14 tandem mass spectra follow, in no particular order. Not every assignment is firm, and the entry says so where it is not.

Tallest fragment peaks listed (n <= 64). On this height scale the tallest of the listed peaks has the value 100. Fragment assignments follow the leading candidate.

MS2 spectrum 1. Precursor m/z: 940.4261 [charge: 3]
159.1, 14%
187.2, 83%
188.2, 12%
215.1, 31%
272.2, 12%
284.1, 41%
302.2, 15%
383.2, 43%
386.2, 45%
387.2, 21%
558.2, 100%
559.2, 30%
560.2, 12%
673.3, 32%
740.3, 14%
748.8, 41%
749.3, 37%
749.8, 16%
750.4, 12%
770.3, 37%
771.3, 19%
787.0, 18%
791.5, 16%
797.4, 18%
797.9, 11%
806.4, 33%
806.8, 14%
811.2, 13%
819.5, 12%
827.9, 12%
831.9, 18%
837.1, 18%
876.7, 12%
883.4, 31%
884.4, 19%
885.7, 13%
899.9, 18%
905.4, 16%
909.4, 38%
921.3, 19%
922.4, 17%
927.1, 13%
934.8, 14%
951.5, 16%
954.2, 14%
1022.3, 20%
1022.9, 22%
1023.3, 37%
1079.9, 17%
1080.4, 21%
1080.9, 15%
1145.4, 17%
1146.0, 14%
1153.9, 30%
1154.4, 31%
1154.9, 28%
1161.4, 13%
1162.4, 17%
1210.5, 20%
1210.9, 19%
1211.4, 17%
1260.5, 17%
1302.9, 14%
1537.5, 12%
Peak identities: 272.2 (y2) | 386.2 (y3) | 558.2 (y5) | 673.3 (y6) | 770.3 (y7) | 883.4 (y8) | 748.8 (y13 2+) | 806.4 (y14 2+) | 921.3 (y16 2+) | 1022.9 (y18 2+) | 1079.9 (y19 2+) | 1153.9 (y20 2+) | 1210.5 (y21 2+) | 1302.9 (y23 2+) | 215.1 (b2) | 302.2 (b3) | 797.4 (y14-H2O 2+) | 284.1 (b3-H2O) | 383.2 (b4-H2O) | 187.2 (a2) | 934.8 (prec-H2O 3+) | 559.2 (y5 isotope) | 771.3 (y7 isotope) | 884.4 (y8 isotope)
Putative peptide: TISVIFDSDDDDQRDVDLPN[Deamidated]GDNPR (confidence 0.95)
Modifications: deamidation on N20; Formula: C116H179N33O49; Backbone bonds with an ion: 15 of 24; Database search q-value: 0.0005; Protein: Surface antigen (D15) (Tery_4653, Q10VV1)

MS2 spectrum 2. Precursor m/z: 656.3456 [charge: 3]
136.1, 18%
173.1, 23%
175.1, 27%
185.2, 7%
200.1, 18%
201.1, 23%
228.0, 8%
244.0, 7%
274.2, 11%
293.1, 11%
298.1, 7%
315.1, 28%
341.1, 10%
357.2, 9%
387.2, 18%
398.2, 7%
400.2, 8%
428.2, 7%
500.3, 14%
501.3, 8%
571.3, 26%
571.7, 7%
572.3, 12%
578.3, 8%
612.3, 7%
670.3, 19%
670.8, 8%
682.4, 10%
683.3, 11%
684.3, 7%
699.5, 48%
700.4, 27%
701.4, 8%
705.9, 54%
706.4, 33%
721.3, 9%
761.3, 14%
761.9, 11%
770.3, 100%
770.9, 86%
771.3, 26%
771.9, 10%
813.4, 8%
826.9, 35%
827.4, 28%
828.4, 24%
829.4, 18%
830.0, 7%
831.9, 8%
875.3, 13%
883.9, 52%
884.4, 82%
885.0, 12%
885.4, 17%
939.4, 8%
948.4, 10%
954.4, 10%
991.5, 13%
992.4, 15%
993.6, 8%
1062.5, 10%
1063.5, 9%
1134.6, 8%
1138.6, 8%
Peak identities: nothing assigned
Putative peptide: unknown

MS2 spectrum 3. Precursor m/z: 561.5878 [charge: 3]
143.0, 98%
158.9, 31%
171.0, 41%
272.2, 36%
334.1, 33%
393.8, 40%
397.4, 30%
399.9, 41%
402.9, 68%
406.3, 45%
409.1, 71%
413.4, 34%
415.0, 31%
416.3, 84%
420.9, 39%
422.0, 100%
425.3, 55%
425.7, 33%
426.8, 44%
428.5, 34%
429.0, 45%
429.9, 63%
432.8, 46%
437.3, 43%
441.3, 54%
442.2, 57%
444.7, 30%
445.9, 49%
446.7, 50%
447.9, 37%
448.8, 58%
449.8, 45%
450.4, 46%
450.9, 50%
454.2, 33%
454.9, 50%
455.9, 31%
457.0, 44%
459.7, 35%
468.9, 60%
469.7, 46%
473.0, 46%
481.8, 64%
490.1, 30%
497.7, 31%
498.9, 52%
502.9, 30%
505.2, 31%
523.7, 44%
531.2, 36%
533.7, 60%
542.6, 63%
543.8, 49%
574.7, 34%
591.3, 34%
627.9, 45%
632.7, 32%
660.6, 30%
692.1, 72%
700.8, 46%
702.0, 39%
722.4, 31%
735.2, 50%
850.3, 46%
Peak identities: 735.2 (y6) | 850.3 (y7) | 425.7 (y7 2+) | 533.7 (y9 2+) | 591.3 (y10 2+) | 171.0 (b2) | 143.0 (a2)
Putative peptide: GILAM[Oxidation]DESN[Deamidated]GTC[Carbamidomethyl]NKR (confidence 0.60)

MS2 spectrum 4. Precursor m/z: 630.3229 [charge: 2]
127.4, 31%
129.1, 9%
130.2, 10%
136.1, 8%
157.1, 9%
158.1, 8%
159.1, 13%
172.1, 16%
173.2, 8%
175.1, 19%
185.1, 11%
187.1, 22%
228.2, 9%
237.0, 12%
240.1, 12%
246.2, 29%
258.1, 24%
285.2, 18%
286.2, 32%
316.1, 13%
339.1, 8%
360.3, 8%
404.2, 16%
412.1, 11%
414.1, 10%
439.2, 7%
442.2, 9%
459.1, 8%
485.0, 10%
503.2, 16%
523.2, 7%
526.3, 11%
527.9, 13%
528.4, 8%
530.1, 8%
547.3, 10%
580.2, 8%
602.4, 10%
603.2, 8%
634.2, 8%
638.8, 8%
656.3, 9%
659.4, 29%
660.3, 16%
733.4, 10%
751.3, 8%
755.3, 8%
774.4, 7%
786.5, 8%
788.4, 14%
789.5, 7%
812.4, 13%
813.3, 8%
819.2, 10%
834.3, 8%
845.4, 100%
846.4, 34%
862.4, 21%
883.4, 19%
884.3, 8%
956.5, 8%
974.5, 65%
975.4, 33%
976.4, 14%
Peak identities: 175.1 (y1) | 246.2 (y2) | 404.2 (y4) | 503.2 (y5) | 602.4 (y6) | 659.4 (y7) | 788.4 (y8) | 845.4 (y9) | 974.5 (y10) | 286.2 (b2) | 157.1 (y1-H2O) | 228.2 (y2-H2O) | 316.1 (y3-NH3) | 956.5 (y10-H2O) | 258.1 (a2) | 159.1 (imm. W) | 660.3 (y7 isotope) | 789.5 (y8 isotope) | 846.4 (y9 isotope) | 975.4 (y10 isotope)
Putative peptide: VWEGEGVVASAR (confidence 0.99)
Modifications: none; Formula: C55H86N16O18; Backbone bonds with an ion: 9 of 11; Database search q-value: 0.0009; Protein: Nucleoside diphosphate kinase (ndk, Q116S1); Specificity: one end was not made by the enzyme

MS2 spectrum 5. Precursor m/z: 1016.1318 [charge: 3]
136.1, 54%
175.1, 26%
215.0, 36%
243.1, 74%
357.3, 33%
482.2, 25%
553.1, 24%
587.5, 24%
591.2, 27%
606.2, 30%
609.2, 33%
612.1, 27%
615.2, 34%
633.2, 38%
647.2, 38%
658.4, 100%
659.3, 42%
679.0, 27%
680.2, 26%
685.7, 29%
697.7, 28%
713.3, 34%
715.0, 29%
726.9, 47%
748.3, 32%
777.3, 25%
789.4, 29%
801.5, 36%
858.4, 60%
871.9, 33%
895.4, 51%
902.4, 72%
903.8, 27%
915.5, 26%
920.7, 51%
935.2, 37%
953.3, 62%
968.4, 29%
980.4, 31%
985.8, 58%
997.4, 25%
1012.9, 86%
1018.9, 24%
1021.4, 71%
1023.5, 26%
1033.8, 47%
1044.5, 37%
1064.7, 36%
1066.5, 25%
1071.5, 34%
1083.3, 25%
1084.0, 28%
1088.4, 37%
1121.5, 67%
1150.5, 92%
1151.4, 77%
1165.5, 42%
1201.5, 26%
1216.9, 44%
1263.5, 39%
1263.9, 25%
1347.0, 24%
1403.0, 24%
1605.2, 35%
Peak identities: 175.1 (y1) | 658.4 (y5) | 858.4 (y7) | 1021.4 (y8) | 1150.5 (y9) | 1263.5 (y10) | 1023.5 (y17 2+) | 1263.9 (y22 2+) | 935.2 (y24 3+) | 243.1 (b2) | 606.2 (b5) | 1071.5 (b10) | 615.2 (b12 2+) | 1012.9 (b18 2+) | 801.5 (b15-H2O 2+) | 1201.5 (a12) | 136.1 (imm. Y) | 659.3 (y5 isotope) | 1151.4 (y9 isotope)
Putative peptide: ELLYSAEGHATGTEC[Carbamidomethyl]YIEYAEPEKER via the M+1 peak (confidence 0.90)
Modifications: carbamidomethylation on C15; Formula: C132H197N33O48S; Backbone bonds with an ion: 12 of 25; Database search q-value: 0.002; Protein: Dynamin N-terminal domain-containing protein (Tery_4018, Q10XI8)

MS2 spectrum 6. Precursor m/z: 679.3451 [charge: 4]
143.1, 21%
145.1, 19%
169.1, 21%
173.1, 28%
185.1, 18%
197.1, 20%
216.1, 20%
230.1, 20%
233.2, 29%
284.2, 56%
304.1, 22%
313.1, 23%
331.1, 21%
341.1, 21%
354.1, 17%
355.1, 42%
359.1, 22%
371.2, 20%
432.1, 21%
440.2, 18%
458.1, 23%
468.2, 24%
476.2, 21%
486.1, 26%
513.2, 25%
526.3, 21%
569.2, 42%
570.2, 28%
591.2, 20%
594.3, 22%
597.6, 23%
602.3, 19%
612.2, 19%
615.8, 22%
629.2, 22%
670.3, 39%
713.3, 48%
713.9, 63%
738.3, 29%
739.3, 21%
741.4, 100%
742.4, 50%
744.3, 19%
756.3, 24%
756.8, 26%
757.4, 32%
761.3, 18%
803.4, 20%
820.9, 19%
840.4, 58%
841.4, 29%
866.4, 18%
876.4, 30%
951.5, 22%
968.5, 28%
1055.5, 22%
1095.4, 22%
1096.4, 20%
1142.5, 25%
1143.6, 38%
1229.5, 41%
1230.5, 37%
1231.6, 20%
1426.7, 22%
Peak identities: 284.2 (y2) | 355.1 (y3) | 468.2 (y4) | 569.2 (y5) | 670.3 (y6) | 741.4 (y7) | 371.2 (y7 2+) | 840.4 (y8) | 968.5 (y9) | 1055.5 (y10) | 1142.5 (y11) | 1229.5 (y12) | 713.9 (y14 2+) | 757.4 (y15 2+) | 820.9 (y16 2+) | 173.1 (b2) | 432.1 (b5) | 744.3 (b8) | 951.5 (y9-NH3) | 513.2 (b6-H2O) | 612.2 (b7-H2O) | 145.1 (a2) | 742.4 (y7 isotope) | 841.4 (y8 isotope) | 1230.5 (y12 isotope)
Putative peptide: ATSN[Deamidated]GVVNTTQQSPVSSSQVATTIAHK (confidence 0.80); ATSNGVVN[Deamidated]TTQQSPVSSSQVATTIAHK (confidence 0.15)
Protein: Carboxysome assembly protein CcmM (Tery_3849, Q10XY3)

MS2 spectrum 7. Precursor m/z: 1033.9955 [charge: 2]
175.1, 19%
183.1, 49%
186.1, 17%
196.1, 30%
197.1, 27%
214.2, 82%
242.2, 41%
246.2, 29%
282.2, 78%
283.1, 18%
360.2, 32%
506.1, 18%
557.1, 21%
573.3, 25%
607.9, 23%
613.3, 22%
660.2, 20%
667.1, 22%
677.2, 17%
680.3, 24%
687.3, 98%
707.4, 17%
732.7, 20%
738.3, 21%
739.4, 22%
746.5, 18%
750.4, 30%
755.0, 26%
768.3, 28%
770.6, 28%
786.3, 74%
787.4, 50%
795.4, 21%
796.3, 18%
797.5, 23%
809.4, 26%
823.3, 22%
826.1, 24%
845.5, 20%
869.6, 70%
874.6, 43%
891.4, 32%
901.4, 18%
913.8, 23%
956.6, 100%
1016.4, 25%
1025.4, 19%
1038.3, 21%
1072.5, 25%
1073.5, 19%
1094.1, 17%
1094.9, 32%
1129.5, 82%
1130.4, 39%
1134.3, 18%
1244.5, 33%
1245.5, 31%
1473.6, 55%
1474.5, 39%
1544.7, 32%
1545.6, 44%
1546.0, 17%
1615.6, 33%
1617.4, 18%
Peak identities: 175.1 (y1) | 246.2 (y2) | 360.2 (y3) | 573.3 (y5) | 687.3 (y6) | 786.3 (y7) | 901.4 (y8) | 1072.5 (y10) | 1129.5 (y11) | 1244.5 (y12) | 1473.6 (y14) | 1544.7 (y15) | 1615.6 (y16) | 913.8 (y18 2+) | 242.2 (b2) | 823.3 (b8) | 768.3 (y7-H2O) | 214.2 (a2) | 795.4 (a8) | 680.3 (y13 2+ or a7) | 1073.5 (y10 isotope) | 1130.4 (y11 isotope) | 1245.5 (y12 isotope) | 1474.5 (y14 isotope)
Putative peptide: QIPIAANDN[Deamidated]GGNDVNNVNAR (confidence 0.70); QIPIAANDNGGN[Deamidated]DVNNVNAR (confidence 0.30)
Protein: Peptidase-like (Tery_0783, Q117X1)

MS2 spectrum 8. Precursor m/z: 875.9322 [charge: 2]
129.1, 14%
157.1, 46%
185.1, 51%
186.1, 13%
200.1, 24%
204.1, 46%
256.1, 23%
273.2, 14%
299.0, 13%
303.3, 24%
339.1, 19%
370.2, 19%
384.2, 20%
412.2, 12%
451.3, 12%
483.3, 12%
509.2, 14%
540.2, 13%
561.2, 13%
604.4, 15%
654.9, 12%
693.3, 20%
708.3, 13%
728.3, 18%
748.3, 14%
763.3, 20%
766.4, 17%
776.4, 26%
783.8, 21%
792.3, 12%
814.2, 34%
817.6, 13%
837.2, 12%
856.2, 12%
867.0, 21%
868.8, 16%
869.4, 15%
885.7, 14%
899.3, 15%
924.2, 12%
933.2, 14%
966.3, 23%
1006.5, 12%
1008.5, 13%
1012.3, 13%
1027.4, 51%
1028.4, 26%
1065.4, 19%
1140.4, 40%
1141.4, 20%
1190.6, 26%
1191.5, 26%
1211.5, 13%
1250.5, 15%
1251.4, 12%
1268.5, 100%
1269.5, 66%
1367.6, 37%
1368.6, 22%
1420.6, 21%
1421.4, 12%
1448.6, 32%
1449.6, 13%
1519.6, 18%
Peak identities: 204.1 (y2) | 303.3 (y3) | 561.2 (y5) | 869.4 (y8) | 1027.4 (y10) | 1140.4 (y11) | 1211.5 (y12) | 1268.5 (y13) | 1367.6 (y14) | 748.3 (y15 2+) | 783.8 (y16 2+) | 185.1 (b2) | 256.1 (b3) | 384.2 (b4) | 483.3 (b5) | 540.2 (b6) | 1190.6 (b13) | 1448.6 (b15) | 129.1 (y1-H2O) | 157.1 (a2) | 1420.6 (a15) | 1519.6 (a16) | 867.0 (prec-H2O 2+) | 1028.4 (y10 isotope) | 1141.4 (y11 isotope) | 1269.5 (y13 isotope) | 1368.6 (y14 isotope) | 1449.6 (b15 isotope)
Putative peptide: AIAQVGAISAGNDEEVGK with a sodium ion in place of a proton (+21.982 Da); the site is not settled (confidence 0.90)
Protein: Chaperonin GroEL 2 (groEL2, Q10WQ4)

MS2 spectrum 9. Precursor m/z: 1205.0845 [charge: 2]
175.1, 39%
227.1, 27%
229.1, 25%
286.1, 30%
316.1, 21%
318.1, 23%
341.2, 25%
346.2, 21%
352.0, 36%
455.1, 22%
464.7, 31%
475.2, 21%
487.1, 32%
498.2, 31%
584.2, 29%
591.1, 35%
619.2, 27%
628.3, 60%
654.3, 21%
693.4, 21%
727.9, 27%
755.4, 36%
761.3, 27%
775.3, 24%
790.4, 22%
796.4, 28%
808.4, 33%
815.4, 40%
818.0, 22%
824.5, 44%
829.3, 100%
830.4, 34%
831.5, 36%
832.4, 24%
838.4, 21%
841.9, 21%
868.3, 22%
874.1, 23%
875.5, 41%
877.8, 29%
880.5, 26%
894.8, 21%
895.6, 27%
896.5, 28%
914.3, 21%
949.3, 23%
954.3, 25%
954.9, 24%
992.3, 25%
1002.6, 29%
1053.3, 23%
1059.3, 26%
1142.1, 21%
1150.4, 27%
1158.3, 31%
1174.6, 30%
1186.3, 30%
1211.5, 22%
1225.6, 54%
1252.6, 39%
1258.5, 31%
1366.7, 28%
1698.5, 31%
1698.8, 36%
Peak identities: 227.1 (b2) | 628.3 (b5) | 824.5 (b7) | 895.6 (b8) | 1252.6 (b12) | 1366.7 (b13) | 229.1 (y2-H2O) | 693.4 (y6-H2O) | 455.1 (b4-NH3) | 796.4 (a7)
Putative peptide: ILMNRPVASNGVNSEDLM[Oxidation]GFLD via the M+1 peak (confidence 0.80)

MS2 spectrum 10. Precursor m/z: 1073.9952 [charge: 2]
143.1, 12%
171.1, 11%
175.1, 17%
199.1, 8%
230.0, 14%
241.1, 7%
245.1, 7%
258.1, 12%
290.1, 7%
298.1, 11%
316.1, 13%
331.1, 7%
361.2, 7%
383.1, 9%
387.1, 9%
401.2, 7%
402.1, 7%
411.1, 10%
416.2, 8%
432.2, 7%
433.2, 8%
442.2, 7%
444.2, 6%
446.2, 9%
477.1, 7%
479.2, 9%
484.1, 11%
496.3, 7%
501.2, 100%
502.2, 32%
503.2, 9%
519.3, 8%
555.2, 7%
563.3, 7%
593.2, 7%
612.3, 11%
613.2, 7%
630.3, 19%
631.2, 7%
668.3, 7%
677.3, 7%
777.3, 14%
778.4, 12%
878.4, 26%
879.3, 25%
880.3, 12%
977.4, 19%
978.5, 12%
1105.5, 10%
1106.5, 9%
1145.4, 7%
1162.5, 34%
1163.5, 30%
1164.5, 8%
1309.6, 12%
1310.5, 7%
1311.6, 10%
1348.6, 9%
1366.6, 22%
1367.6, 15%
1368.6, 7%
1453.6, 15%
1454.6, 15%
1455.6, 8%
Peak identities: 175.1 (y1) | 501.2 (y4) | 630.3 (y5) | 777.3 (y6) | 878.4 (y7) | 977.4 (y8) | 1105.5 (y9) | 1162.5 (y10) | 1309.6 (y11) | 1366.6 (y12) | 1453.6 (y13) | 171.1 (b2) | 433.2 (b4) | 387.1 (y3-NH3) | 484.1 (y4-NH3) | 612.3 (y5-H2O) | 1145.4 (y10-NH3) | 1348.6 (y12-H2O) | 416.2 (b4-NH3) | 677.3 (b7-NH3) | 143.1 (a2) | 519.3 (a6) | 502.2 (y4 isotope) | 631.2 (y5 isotope) | 978.5 (y8 isotope) | 1163.5 (y10 isotope) | 1310.5 (y11 isotope) | 1367.6 (y12 isotope) | 1454.6 (y13 isotope)
Putative peptide: GIFN[Deamidated]GGFSGFGQVTFEPNDR (confidence 0.98)
Modifications: deamidation on N4; Formula: C97H135N25O31; Backbone bonds with an ion: 13 of 19; Protein: Carbohydrate-selective porin OprB (Tery_4465, Q10WC2)

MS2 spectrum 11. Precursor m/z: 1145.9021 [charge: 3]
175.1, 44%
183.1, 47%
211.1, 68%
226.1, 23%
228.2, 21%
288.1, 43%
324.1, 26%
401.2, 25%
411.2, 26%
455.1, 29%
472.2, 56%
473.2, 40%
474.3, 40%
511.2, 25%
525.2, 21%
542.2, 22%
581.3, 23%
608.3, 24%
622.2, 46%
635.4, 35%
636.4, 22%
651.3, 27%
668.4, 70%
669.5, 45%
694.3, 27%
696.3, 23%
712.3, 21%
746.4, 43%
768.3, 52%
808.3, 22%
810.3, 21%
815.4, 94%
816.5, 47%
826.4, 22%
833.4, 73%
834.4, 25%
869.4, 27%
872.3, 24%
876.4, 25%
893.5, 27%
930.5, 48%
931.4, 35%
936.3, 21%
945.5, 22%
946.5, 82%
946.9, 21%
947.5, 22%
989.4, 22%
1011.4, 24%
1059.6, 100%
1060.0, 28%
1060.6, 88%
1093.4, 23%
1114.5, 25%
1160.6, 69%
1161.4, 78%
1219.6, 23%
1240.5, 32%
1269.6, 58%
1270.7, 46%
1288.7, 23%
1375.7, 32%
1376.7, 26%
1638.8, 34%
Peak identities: 175.1 (y1) | 288.1 (y2) | 401.2 (y3) | 472.2 (y4) | 668.4 (y6) | 815.4 (y7) | 930.5 (y8) | 1059.6 (y9) | 1160.6 (y10) | 581.3 (y10 2+) | 1288.7 (y11) | 1375.7 (y12) | 712.3 (b7) | 826.4 (b16 2+) | 651.3 (y6-NH3) | 694.3 (b7-H2O) | 816.5 (y7 isotope) | 931.4 (y8 isotope) | 1376.7 (y12 isotope)
Putative peptide: TVPQSAQQQGGEQTPIFDFSQTEDFPVALLR via the M+1 peak (confidence 0.90)
Modifications: none; Formula: C152H232N40O51; Backbone bonds with an ion: 13 of 30; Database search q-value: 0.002; Protein: Peptidase C14, caspase catalytic subunit p20 (Tery_1841, Q114H7)

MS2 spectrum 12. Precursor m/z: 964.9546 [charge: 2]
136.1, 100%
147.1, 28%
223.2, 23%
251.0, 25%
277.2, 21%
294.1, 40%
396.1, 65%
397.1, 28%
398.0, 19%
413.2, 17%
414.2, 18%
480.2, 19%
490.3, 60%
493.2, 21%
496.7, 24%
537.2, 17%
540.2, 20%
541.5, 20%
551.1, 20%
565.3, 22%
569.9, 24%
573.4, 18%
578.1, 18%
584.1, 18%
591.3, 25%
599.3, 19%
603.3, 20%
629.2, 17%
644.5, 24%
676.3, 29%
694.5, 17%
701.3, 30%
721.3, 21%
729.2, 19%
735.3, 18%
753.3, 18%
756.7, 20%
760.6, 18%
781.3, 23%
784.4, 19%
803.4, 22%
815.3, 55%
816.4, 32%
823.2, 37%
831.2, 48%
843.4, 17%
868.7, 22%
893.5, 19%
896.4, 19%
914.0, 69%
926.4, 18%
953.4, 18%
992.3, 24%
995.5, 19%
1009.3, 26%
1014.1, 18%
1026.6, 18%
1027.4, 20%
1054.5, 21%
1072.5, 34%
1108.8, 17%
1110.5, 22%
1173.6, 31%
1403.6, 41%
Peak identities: 147.1 (y1) | 294.1 (y2) | 490.3 (y4) | 591.3 (y5) | 815.3 (y7) | 1072.5 (y10) | 1173.6 (y11) | 251.0 (b2) | 414.2 (b3) | 277.2 (y2-NH3) | 573.4 (y5-H2O) | 1054.5 (y10-H2O) | 396.1 (b3-H2O) | 896.4 (b8-H2O) | 223.2 (a2) | 816.4 (y7 isotope)
Putative peptide: YSYLNN[Deamidated]TGEAHSTPVFK (confidence 0.50); YSYLN[Deamidated]NTGEAHSTPVFK (confidence 0.45)
Protein: Phycobilisome protein (Tery_0996, Q117F0)

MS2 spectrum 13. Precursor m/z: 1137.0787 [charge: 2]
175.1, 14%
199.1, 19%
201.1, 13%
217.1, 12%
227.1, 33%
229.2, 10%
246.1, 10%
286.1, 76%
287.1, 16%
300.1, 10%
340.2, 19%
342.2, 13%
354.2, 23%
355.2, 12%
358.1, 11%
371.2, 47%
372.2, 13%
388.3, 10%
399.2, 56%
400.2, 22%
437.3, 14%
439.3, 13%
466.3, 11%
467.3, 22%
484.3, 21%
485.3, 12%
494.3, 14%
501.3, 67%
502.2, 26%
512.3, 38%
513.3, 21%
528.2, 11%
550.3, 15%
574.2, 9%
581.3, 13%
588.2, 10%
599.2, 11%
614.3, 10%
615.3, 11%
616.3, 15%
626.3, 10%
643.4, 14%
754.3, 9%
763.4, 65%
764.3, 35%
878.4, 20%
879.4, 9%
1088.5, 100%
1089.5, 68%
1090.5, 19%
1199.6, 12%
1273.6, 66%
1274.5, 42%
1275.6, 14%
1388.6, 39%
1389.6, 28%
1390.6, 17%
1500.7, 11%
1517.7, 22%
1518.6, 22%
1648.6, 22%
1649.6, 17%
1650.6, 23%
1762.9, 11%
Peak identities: 175.1 (y1) | 246.1 (y2) | 388.3 (y4) | 501.3 (y5) | 616.3 (y6) | 763.4 (y7) | 878.4 (y8) | 1088.5 (y10) | 1273.6 (y12) | 1388.6 (y13) | 1517.7 (y14) | 1648.6 (y15) | 286.1 (b3) | 399.2 (b4) | 512.3 (b5) | 229.2 (y2-NH3) | 300.1 (y3-NH3) | 599.2 (y6-NH3) | 1199.6 (y11-NH3) | 1500.7 (y14-NH3) | 494.3 (b5-H2O) | 371.2 (a4 or y4-NH3) | 484.3 (a5 or y5-NH3) | 502.2 (y5 isotope) | 764.3 (y7 isotope) | 879.4 (y8 isotope) | 1089.5 (y10 isotope) | 1274.5 (y12 isotope) | 1389.6 (y13 isotope) | 1518.6 (y14 isotope) | 1649.6 (y15 isotope)
Putative peptide: LGDILLMEN[Deamidated]GQPLDFDLAAAR (confidence 0.95)
Modifications: deamidation on N9; Formula: C100H161N25O33S; Backbone bonds with an ion: 15 of 20; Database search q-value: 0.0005; Protein: Arginine biosynthesis bifunctional protein ArgJ (argJ, Q11AB4)

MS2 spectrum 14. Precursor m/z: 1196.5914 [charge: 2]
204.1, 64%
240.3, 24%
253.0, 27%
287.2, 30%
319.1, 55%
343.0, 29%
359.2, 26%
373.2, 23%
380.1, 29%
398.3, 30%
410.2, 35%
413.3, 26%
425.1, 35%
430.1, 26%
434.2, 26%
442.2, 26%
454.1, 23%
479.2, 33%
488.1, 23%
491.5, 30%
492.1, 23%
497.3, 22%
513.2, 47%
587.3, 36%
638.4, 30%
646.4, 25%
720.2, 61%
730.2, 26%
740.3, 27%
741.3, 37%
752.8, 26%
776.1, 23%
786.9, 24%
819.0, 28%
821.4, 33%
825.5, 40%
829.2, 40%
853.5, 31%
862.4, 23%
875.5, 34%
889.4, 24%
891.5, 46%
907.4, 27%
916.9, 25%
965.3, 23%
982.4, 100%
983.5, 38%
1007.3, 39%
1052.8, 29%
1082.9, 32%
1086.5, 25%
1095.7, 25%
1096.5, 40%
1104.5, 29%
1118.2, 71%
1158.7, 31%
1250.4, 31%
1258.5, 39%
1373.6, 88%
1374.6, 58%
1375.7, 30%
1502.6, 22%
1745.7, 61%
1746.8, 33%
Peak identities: 204.1 (y2) | 319.1 (y3) | 434.2 (y4) | 646.4 (y6) | 889.4 (y9) | 398.3 (b3) | 513.2 (b4) | 740.3 (b6) | 853.5 (b7) | 982.4 (b8) | 1095.7 (b9) | 1258.5 (b10) | 1373.6 (b11) | 1502.6 (b12) | 1745.7 (b15) | 253.0 (b2-NH3) | 380.1 (b3-H2O) | 965.3 (b8-NH3) | 983.5 (b8 isotope) | 1374.6 (b11 isotope) | 1746.8 (b15 isotope)
Putative peptide: LRQDLNLEIYDEGGELVDDGK via the M+1 peak (confidence 0.99)
Modifications: none; Formula: C102H163N27O39; Backbone bonds with an ion: 13 of 20; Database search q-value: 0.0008; Protein: Peptidase-like (Tery_1891, Q114C7)

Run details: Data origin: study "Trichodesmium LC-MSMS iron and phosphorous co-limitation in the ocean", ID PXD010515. Organism(s): Trichodesmium erythraeum IMS101. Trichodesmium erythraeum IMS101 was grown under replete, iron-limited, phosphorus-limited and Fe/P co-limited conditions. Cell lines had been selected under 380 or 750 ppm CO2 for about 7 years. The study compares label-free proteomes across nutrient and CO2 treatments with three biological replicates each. Sample details: strain: IMS101. Digestion: trypsin. What were the spectra measured on? Orbitrap Fusion. Expect fragment mass errors of up to 0.5 m/z.